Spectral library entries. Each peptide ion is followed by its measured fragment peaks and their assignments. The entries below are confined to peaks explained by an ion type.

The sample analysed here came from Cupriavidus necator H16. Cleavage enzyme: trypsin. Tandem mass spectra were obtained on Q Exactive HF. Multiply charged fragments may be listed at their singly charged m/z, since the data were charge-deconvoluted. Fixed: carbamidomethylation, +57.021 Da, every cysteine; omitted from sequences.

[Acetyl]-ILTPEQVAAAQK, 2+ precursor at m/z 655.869
101.072;7 imm. Q
102.055;3 imm. E
128.107;100 a1
129.102;19 y1-H2O
130.087;10 y1-NH3
143.082;3 AA internal
147.113;16 y1
171.113;4 VA internal
199.109;11 TP internal
215.139;8 LT internal
227.103;14 PE internal
241.191;80 a2
251.176;8 b2-H2O
269.186;53 b2
346.209;6 y3
352.224;3 b3-H2O
355.162;16 PEQ internal
370.233;6 b3
417.247;10 y4
454.233;6 PEQV internal
488.283;12 y5
525.269;5 PEQVA internal
587.347;6 y6
596.303;3 PEQVAA internal
698.377;3 y7-NH3
715.410;7 y7
844.451;5 y8
941.506;35 y9
1042.553;13 y10
Match probability: 0.99